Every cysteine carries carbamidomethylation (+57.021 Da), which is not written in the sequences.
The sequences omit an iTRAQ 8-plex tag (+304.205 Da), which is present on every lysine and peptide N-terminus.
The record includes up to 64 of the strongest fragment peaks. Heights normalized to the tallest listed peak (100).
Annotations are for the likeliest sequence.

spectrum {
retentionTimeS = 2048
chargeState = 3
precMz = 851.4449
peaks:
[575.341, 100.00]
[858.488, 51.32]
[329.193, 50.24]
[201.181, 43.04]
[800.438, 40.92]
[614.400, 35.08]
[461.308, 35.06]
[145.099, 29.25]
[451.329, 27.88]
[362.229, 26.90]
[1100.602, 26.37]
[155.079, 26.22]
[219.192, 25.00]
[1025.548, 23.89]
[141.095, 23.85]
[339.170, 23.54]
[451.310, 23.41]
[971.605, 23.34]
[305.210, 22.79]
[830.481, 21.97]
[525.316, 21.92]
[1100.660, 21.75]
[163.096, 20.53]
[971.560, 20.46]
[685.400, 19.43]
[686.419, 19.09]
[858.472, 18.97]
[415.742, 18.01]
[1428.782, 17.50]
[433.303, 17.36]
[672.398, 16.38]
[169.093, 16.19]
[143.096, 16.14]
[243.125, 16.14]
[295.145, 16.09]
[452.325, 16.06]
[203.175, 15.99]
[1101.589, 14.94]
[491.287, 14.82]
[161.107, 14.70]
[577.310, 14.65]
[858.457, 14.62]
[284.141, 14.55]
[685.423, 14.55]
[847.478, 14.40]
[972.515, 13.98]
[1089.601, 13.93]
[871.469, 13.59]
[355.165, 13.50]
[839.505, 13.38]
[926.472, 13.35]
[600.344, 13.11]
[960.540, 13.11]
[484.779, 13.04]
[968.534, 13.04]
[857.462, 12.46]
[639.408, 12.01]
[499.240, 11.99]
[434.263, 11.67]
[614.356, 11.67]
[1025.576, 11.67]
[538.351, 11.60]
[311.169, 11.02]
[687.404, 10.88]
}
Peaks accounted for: 575.341 b3, 800.438 y4, 461.308 b2, 362.229 b1, 1100.602 b7, 1025.548 y7, 451.310 y1, 305.210 cleaved tag, 830.481 a5, 971.560 b6, 858.472 b5, 433.303 a2, 672.398 b4, 685.423 y3, 871.469 y5, 484.779 y6++, 968.534 y6, 311.169 int(VNP)
Peptide call: GVNPWIEVDGGVGPAN(deam)AYK, secure
Elemental formula: C102[13C]14H178N28[15N]2O34
Calculated mass: 2551.3532 Da
Bond coverage: 13 of 18
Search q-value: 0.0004
Stretches of unproven order: V8-V12, A17-Y18

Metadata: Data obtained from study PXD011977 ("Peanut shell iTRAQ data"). The sample material stems from Arachis hypogaea. Sample details: run type: fraction series; material: shell; extract: high-pH reversed-phase peptide fraction; itraq channels: mixed treatment conditions. Digestion was done with trypsin. Instrument used: TripleTOF 5600.